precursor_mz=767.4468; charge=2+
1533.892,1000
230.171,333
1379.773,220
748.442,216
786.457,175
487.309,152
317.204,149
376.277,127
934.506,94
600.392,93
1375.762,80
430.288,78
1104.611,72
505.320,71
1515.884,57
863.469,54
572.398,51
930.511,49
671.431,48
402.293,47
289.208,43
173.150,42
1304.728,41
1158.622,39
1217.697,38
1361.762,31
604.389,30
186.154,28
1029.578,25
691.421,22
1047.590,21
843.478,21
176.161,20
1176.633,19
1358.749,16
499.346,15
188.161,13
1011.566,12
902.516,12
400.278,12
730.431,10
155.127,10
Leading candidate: (+229.16)-SLGIADGSVEK(+229.16)
Estimated probability: 99%
PTMs: a TMT 6/10/11-plex tag on the N-terminus and a TMT 6/10/11-plex tag on K11; Precursor error: -1.6 ppm; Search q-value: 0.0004; Protein match: Trigger factor (tig, Q0KBK5); Position in protein: 267-277; Species: Cupriavidus necator; Residues whose order the peaks leave open: none
Marked peaks:
230.17  whole tag
289.21  a1
317.20  b1
376.28  y1
402.29  a2
430.29  b2
487.31  b3
505.32  y2
572.40  a4
600.39  b4
604.39  y3
671.43  b5
691.42  y4
730.43  y5-H2O
748.44  y5
786.46  b6
843.48  b7
863.47  y6
902.52  a8
930.51  b8
934.51  y7
1011.57  b9-H2O
1029.58  b9
1047.59  y8
1104.61  y9
1158.62  b10
1217.70  y10
1533.89  parent

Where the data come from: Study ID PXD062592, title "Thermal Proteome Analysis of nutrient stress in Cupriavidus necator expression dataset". The sample was taken from Cupriavidus necator H16. Sample conditions: strain: H16; material: cells. Proteins were digested with trypsin. Measurements were performed with Q Exactive as the instrument. These are deconvoluted peaks, so an ion of higher charge, the precursor included, can appear at its 1+ m/z.